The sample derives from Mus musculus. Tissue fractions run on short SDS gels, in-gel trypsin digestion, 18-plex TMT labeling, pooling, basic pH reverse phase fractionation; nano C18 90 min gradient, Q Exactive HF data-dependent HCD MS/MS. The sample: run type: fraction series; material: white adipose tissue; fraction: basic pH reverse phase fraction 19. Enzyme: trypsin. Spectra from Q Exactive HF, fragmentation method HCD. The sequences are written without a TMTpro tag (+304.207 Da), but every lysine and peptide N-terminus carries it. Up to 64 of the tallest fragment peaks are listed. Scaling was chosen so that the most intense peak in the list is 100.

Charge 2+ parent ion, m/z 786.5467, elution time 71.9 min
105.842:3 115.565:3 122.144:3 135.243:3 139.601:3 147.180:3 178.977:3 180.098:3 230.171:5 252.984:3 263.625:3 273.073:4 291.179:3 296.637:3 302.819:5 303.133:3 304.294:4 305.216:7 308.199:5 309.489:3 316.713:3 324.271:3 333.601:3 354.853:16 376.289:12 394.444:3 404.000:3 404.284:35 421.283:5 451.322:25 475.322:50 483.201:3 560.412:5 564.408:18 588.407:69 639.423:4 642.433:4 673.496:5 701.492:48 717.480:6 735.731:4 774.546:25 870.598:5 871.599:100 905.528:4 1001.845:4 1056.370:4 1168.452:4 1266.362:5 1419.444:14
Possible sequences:
- VALLPPILK	firm
Mods: only the fixed ones
Chemical formula: C64[13C]14H136N12[15N]4O16
Mass error: +7.4 ppm
Share of listed intensity explained: 73%
Source protein: F-actin-uncapping protein LRRC16A (Carmil1, Q6EDY6)
Residues: 1298-1306
Neutral mass: 1571.079 Da
Stretches of unproven order: P6-I7
Ion assignments:
305.22	whole tag
308.20	internal LPP
376.29	a1+
404.28	b1+
421.28	internal LLPP
451.32	y1+
475.32	b2+
560.41	a3+
564.41	y2+
588.41	b3+
673.50	a4+
701.49	b4+
774.55	y4+
871.60	y5+